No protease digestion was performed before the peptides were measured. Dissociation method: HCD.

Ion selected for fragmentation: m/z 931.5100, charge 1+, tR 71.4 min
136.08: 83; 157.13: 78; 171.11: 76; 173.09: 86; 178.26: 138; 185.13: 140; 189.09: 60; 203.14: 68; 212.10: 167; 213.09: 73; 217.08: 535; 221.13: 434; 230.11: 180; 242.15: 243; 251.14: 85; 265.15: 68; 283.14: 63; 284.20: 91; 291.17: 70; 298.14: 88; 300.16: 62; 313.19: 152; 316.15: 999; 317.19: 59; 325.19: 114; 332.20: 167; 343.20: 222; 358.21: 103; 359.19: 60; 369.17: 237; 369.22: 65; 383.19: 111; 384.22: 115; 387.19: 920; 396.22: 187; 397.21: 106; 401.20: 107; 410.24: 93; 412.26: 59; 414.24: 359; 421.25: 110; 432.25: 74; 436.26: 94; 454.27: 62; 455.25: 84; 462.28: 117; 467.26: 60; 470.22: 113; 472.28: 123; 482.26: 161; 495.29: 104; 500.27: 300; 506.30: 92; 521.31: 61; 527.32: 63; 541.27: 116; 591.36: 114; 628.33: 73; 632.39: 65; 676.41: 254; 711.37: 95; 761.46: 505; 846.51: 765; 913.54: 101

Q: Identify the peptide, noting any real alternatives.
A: SEVALQTAL
How sure: 0.99

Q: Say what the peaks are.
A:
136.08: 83 ?; 157.13: 78 ?; 171.11: 76 ?; 173.09: 86 ?; 178.26: 138 ?; 185.13: 140 y_2-H2O; 189.09: 60 a_2; 203.14: 68 y_2; 212.10: 167 ?; 213.09: 73 ?; 217.08: 535 b_2; 221.13: 434 ?; 230.11: 180 ?; 242.15: 243 ?; 251.14: 85 ?; 265.15: 68 ?; 283.14: 63 ?; 284.20: 91 internal VAL; 291.17: 70 ?; 298.14: 88 ?; 300.16: 62 internal EVA; 313.19: 152 internal ALQ; 316.15: 999 b_3; 317.19: 59 ?; 325.19: 114 internal LQT-H2O; 332.20: 167 ?; 343.20: 222 internal LQT; 358.21: 103 ?; 359.19: 60 a_4; 369.17: 237 b_4-H2O; 369.22: 65 ?; 383.19: 111 ?; 384.22: 115 ?; 387.19: 920 b_4; 396.22: 187 ?; 397.21: 106 ?; 401.20: 107 ?; 410.24: 93 ?; 412.26: 59 internal VALQ; 414.24: 359 y_4-H2O; 421.25: 110 ?; 432.25: 74 y_4; 436.26: 94 ?; 454.27: 62 ?; 455.25: 84 ?; 462.28: 117 ?; 467.26: 60 ?; 470.22: 113 ?; 472.28: 123 a_5; 482.26: 161 b_5-H2O; 495.29: 104 ?; 500.27: 300 b_5; 506.30: 92 ?; 521.31: 61 ?; 527.32: 63 y_5-H2O; 541.27: 116 ?; 591.36: 114 ?; 628.33: 73 b_6; 632.39: 65 ?; 676.41: 254 ?; 711.37: 95 b_7-H2O; 761.46: 505 ?; 846.51: 765 ?; 913.54: 101 ?

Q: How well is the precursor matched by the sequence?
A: Using the theoretical m/z of 931.5095, one obtains an error of +0.5 ppm.

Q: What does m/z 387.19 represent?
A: That's b_4 at m/z 387.19, in other words the first 4 residues (SEVA), charge 1+.

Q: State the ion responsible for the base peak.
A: You are looking at b_3 at m/z 316.15, which corresponds to the first 3 residues (SEV), charge 1+.